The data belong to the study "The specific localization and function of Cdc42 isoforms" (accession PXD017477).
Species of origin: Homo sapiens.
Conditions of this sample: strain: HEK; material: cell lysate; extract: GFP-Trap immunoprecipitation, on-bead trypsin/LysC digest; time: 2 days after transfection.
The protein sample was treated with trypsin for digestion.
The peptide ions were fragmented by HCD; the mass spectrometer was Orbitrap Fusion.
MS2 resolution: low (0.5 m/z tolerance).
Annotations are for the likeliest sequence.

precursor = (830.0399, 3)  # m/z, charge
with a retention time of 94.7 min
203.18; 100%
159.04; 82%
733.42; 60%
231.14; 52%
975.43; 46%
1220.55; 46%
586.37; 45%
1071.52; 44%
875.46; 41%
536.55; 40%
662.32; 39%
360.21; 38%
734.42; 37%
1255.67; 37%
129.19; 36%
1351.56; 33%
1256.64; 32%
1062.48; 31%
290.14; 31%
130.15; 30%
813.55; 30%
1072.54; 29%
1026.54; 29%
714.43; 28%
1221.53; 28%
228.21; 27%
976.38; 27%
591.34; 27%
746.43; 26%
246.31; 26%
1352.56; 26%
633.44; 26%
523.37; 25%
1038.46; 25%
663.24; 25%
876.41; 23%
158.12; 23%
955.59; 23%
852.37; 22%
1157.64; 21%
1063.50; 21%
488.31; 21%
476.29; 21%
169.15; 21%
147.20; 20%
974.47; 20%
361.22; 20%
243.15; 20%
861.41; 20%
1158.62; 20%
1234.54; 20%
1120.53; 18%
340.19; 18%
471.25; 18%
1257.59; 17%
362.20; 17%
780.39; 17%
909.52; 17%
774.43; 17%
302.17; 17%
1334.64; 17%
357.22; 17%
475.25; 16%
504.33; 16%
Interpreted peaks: 147.20 -> y1 +K | 246.31 -> y2 +V | 361.22 -> y3 +D | 476.29 -> y4 +D | 591.34 -> y5 +D | 662.32 -> y6 +A | 733.42 -> y7 +A | 861.41 -> y8 +Q | 975.43 -> y9 +N | 488.31 -> y9^2 | 1062.48 -> y10 +S | 1220.55 -> y12 +GT | 1351.56 -> y13 +M | 231.14 -> b2 +MV | 360.21 -> b3 +E | 523.37 -> b4 +Y | 852.37 -> b7 +LTD | 1038.46 -> b8 +W | 129.19 -> y1-H2O | 228.21 -> y2-H2O | 974.47 -> y18-H2O^2 | 203.18 -> a2 | 1120.53 -> y20-H2O^2 or b9-NH3 | 159.04 -> immonium W | 976.38 -> y9 isotope | 1063.50 -> y10 isotope | 1221.53 -> y12 isotope | 1352.56 -> y13 isotope
What it could be:
  MVEYLTDWVMGTSNQAADDDVK, 99%
Modifications: none | Theoretical neutral mass: 2487.0934 Da | Mass error: +1.8 ppm | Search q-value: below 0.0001 | Source protein: Neurofibromin (NF1, P21359) | Residues: 1041-1062 | Protein's organism: Homo sapiens